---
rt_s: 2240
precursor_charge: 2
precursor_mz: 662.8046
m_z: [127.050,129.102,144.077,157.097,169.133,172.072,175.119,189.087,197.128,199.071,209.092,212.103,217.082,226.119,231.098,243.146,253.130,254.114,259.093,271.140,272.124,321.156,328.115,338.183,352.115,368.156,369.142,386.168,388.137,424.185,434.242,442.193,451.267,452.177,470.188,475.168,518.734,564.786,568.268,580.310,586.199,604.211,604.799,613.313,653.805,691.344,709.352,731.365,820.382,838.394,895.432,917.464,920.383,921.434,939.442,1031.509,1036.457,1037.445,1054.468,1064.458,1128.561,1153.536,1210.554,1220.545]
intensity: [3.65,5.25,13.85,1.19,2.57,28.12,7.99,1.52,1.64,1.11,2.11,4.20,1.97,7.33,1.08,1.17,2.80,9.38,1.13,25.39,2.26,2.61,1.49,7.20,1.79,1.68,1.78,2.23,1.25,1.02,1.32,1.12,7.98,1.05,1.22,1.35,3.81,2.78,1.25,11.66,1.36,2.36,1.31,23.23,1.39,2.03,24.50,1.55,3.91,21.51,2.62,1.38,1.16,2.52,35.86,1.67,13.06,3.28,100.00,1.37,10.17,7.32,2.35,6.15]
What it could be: {"NGVDTEEEIYR": "99%"}
Molecular formula: C55H85N15O23; Share of listed intensity explained: 81%; Backbone bonds with an ion: 10 of 10; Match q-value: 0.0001; Observed mass: 1323.595 Da
Identified fragments:
129.102  int(GV-CO)
144.077  a2
157.097  int(GV)
172.072  b2
175.119  y1
189.087  int(DT-CO)
199.071  int(DT-H2O)
217.082  int(DT)
231.098  int(TE)
243.146  a3
253.130  b3-H2O
254.114  b3-NH3
259.093  int(EE)
271.140  b3
272.124  int(GVD)
321.156  y2-NH3
338.183  y2
368.156  b4-H2O
369.142  b4-NH3
386.168  b4
388.137  int(EEE)
434.242  y3-NH3
451.267  y3
470.188  b5-NH3
475.168  int(DTEE)
518.734  y8-H2O^2
568.268  y9-H2O^2
580.310  y4
653.805  prec-H2O^2
691.344  y5-H2O
709.352  y5
820.382  y6-H2O
838.394  y6
921.434  y7-H2O
939.442  y7
1036.457  y8-H2O
1037.445  y8-NH3
1054.468  y8
1153.536  y9
1210.554  y10

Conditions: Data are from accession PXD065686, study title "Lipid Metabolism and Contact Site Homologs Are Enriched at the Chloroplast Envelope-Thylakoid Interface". Source organism: Lathyrus oleraceus. Sample conditions: material: chloroplast membrane fraction; extract: sucrose gradient membrane fraction, in-gel tryptic digest. Protein digestion was performed with trypsin. Data acquired on Orbitrap Eclipse.